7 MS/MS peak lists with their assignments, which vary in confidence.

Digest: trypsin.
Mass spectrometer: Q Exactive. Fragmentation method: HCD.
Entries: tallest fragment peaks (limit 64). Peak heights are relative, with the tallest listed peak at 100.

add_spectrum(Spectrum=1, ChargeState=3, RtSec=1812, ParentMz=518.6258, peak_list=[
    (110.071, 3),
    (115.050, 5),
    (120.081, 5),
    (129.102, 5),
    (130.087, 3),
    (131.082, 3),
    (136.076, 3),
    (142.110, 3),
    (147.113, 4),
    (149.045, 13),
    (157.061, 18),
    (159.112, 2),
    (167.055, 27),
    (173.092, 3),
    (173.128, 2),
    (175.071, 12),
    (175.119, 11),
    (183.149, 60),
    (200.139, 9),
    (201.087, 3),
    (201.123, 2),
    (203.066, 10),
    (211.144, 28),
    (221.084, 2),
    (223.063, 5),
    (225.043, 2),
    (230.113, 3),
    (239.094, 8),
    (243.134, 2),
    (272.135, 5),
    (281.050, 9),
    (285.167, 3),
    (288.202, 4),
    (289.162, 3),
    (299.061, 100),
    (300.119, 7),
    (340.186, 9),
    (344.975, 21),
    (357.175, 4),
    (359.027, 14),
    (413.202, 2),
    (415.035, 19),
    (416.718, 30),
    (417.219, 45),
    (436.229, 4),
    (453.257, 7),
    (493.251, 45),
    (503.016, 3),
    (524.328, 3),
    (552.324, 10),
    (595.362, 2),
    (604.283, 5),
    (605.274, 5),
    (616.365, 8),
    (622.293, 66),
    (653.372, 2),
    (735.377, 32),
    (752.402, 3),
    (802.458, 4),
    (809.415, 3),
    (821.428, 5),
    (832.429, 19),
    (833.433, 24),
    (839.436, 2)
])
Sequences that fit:
#1 RQPAVAESVVEQIK [90%]
Formula: C67H116N20O22; Precursor mass error: -1.1 ppm; Explained intensity: 12%; Precursor neutral mass: 1552.856 Da; Order taken from the database: R1-Q2, P3-A4, A6-E7, V10-I13
Annotated peaks:
mz,ion
129.102,y(1)-H2O
130.087,y(1)-NH3
147.113,y(1)
285.167,b(2)
436.229,b(4)-NH3
453.257,b(4)
524.328,a(5)
552.324,b(5)
616.365,y(5)
735.377,b(7)-NH3
752.402,b(7)
802.458,y(7)
821.428,b(8)-H2O
839.436,b(8)

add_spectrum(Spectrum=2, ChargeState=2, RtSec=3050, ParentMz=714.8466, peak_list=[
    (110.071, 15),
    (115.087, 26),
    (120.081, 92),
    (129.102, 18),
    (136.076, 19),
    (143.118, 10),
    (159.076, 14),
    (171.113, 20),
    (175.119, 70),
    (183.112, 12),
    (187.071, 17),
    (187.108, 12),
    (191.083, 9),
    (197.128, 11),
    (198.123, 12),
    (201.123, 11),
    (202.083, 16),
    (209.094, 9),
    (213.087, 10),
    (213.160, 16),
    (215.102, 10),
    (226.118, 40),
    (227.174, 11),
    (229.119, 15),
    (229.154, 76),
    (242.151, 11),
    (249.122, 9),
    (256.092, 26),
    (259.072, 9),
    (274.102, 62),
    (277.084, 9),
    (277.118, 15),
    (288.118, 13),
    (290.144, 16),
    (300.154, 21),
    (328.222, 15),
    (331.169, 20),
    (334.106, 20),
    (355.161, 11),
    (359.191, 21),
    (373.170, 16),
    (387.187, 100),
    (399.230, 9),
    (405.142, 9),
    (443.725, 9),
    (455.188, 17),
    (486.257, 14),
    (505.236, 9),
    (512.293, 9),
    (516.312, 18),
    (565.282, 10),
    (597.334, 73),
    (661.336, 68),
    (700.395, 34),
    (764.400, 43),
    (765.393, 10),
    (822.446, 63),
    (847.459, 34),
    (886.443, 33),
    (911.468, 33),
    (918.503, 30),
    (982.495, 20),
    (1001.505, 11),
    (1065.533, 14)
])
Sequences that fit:
#1 LGEM(ox)AFTM(ox)LLDR [99%]
Formula: C61H101N15O20S2; Precursor mass error: -0.2 ppm; Explained intensity: 32%; Precursor neutral mass: 1427.679 Da; Order taken from the database: L1-G2, T7-M8
Annotated peaks:
mz,ion
120.081,Imm-F
143.118,a(2)
171.113,b(2)
175.119,y(1)
290.144,y(2)
300.154,b(3)
334.106,internal-GEM(ox)
405.142,internal-GEM(ox)A
516.312,y(4)
565.282,y(9)^2
700.395,y(6)-CH4SO
764.400,y(6)
847.459,y(7)-CH4SO
911.468,y(7)
918.503,y(8)-CH4SO
982.495,y(8)
1065.533,y(9)-CH4SO

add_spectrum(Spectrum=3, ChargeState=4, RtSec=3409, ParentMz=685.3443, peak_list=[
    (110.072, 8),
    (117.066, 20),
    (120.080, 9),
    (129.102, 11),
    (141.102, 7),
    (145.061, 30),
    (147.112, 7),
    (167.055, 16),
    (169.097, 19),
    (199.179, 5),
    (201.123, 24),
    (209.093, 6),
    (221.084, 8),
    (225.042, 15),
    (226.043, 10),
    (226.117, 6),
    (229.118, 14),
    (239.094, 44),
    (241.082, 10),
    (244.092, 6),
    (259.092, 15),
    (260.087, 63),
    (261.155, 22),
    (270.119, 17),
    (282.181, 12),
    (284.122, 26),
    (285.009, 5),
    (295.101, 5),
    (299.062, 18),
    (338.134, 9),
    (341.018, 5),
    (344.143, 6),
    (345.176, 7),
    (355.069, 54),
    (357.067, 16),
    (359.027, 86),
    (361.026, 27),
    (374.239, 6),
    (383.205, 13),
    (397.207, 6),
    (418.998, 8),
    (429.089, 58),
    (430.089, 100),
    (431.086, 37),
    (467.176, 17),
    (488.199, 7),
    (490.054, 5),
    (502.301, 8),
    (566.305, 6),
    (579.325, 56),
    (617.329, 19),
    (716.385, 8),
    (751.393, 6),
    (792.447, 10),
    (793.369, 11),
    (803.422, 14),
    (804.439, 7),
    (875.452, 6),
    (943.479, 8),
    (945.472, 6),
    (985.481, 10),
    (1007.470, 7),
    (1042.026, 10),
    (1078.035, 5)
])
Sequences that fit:
#1 SGDIDPAIIFHLHDSLGM(ox)SVDQINK [99%]
Formula: C119H188N32O40S; Precursor mass error: +3.6 ppm; Explained intensity: 28%; Precursor neutral mass: 2737.348 Da; Order taken from the database: S1-G2, I4-D5, P6-A7, I9-L16, G17-M18
Annotated peaks:
mz,ion
110.072,Imm-H
117.066,a(2)
120.080,Imm-F
129.102,y(1)-H2O
145.061,b(2)
147.112,y(1)
260.087,b(3)
261.155,y(2)
282.181,internal-PAI
284.122,internal-DPA
344.143,internal-DID
374.239,y(3)
397.207,internal-IDPA
488.199,b(5)
502.301,y(4)
617.329,y(5)
716.385,y(6)
803.422,y(7)
943.479,y(9)-CH4SO
985.481,y(17)^2
1007.470,y(9)
1042.026,y(18)^2

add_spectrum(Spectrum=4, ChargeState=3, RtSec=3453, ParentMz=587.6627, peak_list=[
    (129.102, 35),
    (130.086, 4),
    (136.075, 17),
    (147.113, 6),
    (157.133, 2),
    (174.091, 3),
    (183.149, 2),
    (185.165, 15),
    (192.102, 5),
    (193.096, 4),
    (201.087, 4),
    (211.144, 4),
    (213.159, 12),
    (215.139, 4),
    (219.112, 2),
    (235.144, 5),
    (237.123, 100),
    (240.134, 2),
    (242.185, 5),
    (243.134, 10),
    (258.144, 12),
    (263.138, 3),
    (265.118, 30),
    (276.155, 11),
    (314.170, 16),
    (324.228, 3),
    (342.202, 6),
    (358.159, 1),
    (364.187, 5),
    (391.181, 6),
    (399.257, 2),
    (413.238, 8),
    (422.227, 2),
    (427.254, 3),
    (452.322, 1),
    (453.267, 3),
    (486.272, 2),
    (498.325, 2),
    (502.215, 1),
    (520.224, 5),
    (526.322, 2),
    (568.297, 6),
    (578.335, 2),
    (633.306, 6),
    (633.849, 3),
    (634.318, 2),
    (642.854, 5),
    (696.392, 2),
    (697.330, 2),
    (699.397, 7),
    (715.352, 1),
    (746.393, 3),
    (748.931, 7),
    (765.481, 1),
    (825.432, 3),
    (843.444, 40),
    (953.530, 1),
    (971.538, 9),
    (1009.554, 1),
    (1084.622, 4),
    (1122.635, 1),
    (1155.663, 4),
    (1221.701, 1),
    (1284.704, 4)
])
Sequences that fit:
#1 TYVLEALKPLLEDEK [99%]
Formula: C81H133N17O26; Precursor mass error: +3.1 ppm; Explained intensity: 93%; Precursor neutral mass: 1759.966 Da; Order taken from the database: T1-Y2
Annotated peaks:
mz,ion
129.102,y(1)-H2O
130.086,y(1)-NH3
136.075,Imm-Y
147.113,y(1)
183.149,internal-PL-CO
185.165,internal-VL-CO
201.087,internal-EA
211.144,internal-PL
213.159,internal-VL
215.139,internal-LE-CO
235.144,internal-YV-CO
237.123,a(2)
242.185,internal-LK
243.134,internal-LE
258.144,y(2)-H2O
263.138,internal-YV
265.118,b(2)
276.155,y(2)
314.170,internal-LEA
324.228,internal-PLL
342.202,internal-VLE
358.159,internal-LED
364.187,b(3)
391.181,y(3)
413.238,internal-VLEA
422.227,y(7)^2
427.254,internal-LEAL
452.322,internal-LKPL
453.267,internal-PLLE
486.272,y(8)^2
502.215,y(4)-H2O
520.224,y(4)
568.297,internal-PLLED
578.335,y(10)^2
633.306,y(5)
633.849,y(11)-H2O^2
642.854,y(11)^2
699.397,y(12)^2
746.393,y(6)
748.931,y(13)^2
825.432,y(7)-H2O
843.444,y(7)
953.530,y(8)-H2O
971.538,y(8)
1084.622,y(9)
1155.663,y(10)
1284.704,y(11)

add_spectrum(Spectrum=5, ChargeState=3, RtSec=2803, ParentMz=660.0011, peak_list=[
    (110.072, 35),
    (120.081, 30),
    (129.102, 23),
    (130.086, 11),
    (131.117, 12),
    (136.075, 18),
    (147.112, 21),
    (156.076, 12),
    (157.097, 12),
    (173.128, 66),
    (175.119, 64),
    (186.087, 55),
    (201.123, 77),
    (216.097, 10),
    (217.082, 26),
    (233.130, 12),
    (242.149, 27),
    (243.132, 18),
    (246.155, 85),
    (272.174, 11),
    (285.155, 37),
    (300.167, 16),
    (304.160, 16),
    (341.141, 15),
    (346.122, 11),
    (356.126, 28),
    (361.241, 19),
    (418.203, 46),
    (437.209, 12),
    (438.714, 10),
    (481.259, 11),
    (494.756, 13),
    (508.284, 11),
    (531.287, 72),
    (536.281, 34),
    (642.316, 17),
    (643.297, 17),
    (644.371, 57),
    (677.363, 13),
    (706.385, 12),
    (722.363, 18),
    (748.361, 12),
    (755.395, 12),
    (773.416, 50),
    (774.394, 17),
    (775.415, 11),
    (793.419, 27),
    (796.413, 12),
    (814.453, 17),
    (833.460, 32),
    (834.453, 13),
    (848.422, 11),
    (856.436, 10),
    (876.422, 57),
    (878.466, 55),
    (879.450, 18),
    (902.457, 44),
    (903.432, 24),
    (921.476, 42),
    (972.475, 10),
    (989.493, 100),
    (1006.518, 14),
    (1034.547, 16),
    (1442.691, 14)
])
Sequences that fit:
#1 VGELHPDQISEELLNER [99%]
Formula: C84H136N24O31; Precursor mass error: +0.6 ppm; Explained intensity: 40%; Precursor neutral mass: 1976.981 Da; Order taken from the database: V1-G2, E3-H5, P6-D7
Annotated peaks:
mz,ion
110.072,Imm-H
129.102,a(2)
157.097,b(2)
175.119,y(1)
304.160,y(2)
346.122,internal-SEE
418.203,y(3)
438.714,b(8)^2
508.284,a(5)
531.287,y(4)
536.281,b(5)
644.371,y(5)
748.361,b(7)
755.395,y(6)-H2O
773.416,y(6)
848.422,a(8)
876.422,b(8)
902.457,y(7)
972.475,b(9)-NH3
989.493,b(9)

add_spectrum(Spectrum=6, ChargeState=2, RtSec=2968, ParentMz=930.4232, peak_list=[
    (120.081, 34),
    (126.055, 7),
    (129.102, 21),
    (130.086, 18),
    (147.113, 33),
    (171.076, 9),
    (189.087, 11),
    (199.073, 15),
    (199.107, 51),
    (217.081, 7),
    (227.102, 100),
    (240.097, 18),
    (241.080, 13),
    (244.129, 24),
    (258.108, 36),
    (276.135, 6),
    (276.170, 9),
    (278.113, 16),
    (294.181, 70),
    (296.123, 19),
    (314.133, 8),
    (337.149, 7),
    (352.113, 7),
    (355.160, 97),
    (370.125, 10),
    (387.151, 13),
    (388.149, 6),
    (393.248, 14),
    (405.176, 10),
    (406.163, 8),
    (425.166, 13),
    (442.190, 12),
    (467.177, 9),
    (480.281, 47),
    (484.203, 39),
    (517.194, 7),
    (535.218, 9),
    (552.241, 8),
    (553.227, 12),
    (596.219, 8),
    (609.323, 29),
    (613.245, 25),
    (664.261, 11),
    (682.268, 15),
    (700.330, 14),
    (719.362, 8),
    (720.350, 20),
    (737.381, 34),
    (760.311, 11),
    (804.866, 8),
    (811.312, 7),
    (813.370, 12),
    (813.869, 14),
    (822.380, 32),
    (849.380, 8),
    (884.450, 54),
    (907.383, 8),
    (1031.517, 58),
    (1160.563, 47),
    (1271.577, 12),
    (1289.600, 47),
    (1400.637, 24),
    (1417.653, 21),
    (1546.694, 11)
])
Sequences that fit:
#1 ESPEQEEFFQESVFK [99%]
Formula: C84H118N18O30; Precursor mass error: +3.1 ppm; Explained intensity: 88%; Precursor neutral mass: 1858.832 Da; Order taken from the database: E1-S2
Annotated peaks:
mz,ion
120.081,Imm-F
129.102,y(1)-H2O
130.086,y(1)-NH3
147.113,y(1)
189.087,a(2)
199.073,b(2)-H2O
199.107,internal-PE-CO
217.081,b(2)
227.102,internal-PE
240.097,internal-EQ-H2O
258.108,internal-EQ
276.135,internal-FQ
276.170,y(2)-H2O
294.181,y(2)
296.123,b(3)-H2O
314.133,b(3)
337.149,internal-PEQ-H2O
355.160,internal-PEQ
387.151,internal-EQE
388.149,internal-EEF-H2O
393.248,y(3)
405.176,internal-FQE
406.163,internal-EEF
425.166,b(4)-H2O
442.190,internal-SPEQ
480.281,y(4)
484.203,internal-PEQE
552.241,internal-EFFQ
553.227,b(5)-H2O
609.323,y(5)
613.245,internal-PEQEE
682.268,b(6)-H2O
700.330,y(11)-H2O^2
720.350,y(6)-NH3
737.381,y(6)
760.311,internal-PEQEEF
811.312,b(7)-H2O
813.370,y(13)-H2O^2
813.869,y(13)-NH3^2
822.380,y(13)^2
884.450,y(7)
1031.517,y(8)
1160.563,y(9)
1289.600,y(10)
1400.637,y(11)-NH3
1417.653,y(11)
1546.694,y(12)

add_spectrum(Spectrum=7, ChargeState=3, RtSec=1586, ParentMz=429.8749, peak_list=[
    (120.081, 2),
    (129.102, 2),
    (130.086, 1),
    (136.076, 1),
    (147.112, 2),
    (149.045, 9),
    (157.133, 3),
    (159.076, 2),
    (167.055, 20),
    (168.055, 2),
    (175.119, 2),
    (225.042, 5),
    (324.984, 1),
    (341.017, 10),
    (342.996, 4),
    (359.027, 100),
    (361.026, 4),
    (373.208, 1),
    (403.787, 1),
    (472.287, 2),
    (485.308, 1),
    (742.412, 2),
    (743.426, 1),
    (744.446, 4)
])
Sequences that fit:
#1 DASNIEQAFHR [55%]
Precursor neutral mass: 1286.603 Da
Annotated peaks:
mz,ion
120.081,Imm-F
159.076,a(2)
175.119,y(1)